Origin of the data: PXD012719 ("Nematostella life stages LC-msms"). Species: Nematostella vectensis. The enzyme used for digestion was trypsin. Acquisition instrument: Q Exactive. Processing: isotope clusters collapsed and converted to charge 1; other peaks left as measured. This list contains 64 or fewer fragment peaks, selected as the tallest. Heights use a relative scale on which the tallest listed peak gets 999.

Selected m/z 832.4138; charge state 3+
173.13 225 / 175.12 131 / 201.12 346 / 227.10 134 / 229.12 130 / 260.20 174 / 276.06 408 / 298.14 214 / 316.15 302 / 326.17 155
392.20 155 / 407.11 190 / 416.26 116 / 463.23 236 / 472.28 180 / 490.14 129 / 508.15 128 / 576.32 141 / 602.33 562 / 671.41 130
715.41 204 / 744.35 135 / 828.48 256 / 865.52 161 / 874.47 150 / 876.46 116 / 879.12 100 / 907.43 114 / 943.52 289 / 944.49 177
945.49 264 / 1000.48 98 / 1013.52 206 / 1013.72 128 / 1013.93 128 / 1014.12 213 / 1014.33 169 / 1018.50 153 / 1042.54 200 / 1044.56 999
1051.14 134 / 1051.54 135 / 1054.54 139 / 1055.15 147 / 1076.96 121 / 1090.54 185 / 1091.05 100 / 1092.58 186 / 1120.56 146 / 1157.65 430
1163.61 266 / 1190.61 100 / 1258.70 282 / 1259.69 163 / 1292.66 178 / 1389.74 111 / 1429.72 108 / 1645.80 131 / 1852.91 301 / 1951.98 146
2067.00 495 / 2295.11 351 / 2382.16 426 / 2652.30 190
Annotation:
ion	m/z
a2	173.13
b2	201.12
b3-H2O	298.14
b3	316.15
y3	392.20
y4	463.23
y5	576.32
y8	874.47
y19++	1090.54
y10	1092.58
y11	1163.61
y12	1292.66
y13	1429.72
y16	1852.91
y17	1951.98
y18	2067.00
y20	2295.11
y21	2382.16
Peptide matches:
1) LSDIDVFEFHEAFAGQILANMK	0.99
PTMs: none; Precursor error: -0.3 ppm; Cleavages seen: 14 of 21; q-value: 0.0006; Organism: Nematostella vectensis; Precursor neutral mass: 2494.220 Da; Residues the ladder does not order: F7-F9, F13-A14, G15-I17, N20-K22